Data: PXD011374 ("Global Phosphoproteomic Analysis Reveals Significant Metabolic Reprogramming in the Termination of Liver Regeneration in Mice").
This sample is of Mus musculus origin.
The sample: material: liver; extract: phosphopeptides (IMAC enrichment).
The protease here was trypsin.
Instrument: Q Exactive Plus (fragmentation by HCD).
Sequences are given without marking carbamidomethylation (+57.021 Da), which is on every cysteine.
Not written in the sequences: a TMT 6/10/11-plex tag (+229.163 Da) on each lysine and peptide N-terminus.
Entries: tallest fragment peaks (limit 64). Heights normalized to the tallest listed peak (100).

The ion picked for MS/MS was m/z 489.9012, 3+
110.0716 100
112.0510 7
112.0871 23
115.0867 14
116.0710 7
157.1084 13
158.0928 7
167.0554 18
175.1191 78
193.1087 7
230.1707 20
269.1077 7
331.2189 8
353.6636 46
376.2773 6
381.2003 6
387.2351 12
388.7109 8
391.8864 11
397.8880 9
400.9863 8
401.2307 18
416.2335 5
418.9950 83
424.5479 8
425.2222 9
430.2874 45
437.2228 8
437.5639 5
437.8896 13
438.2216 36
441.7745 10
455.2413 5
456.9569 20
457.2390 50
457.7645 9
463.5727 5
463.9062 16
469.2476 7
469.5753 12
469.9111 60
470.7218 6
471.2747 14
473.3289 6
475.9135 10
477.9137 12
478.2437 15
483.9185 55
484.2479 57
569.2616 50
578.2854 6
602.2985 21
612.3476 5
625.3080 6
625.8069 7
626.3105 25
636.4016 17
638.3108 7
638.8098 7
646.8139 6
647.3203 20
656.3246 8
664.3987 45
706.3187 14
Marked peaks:
y1 +R 175.1191
b1 +T 331.2189
b2 +V 430.2874
b4 +PH 664.3987
b5(2+) +H 401.2307
y1-H2O 157.1084
y1-NH3 158.0928
y3-H3PO4 381.2003
y4-H3PO4 438.2216
y5-H3PO4 569.2616
y6-H3PO4 706.3187
y6-H3PO4(2+) 353.6636
y8-H3PO4(2+) 470.7218
a4 636.4016
precursor-H3PO4(3+) 457.2390
int. HM 269.1077
immonium H 110.0716
immonium R-NH3 112.0871
intact tag 230.1707
Leading candidate: TVPHHMGHS[Phospho]R (prob. 99%)
Theoretical neutral mass: 1466.6805 Da
Intensity explained: 47%
Bond coverage: 5 of 9
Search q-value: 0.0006
Protein match: Selenocysteine insertion sequence-binding protein 2-like (Secisbp2l, Q6A098)
Observed mass: 1466.682 Da
Residues the ladder does not order: P3-H4, M6-S9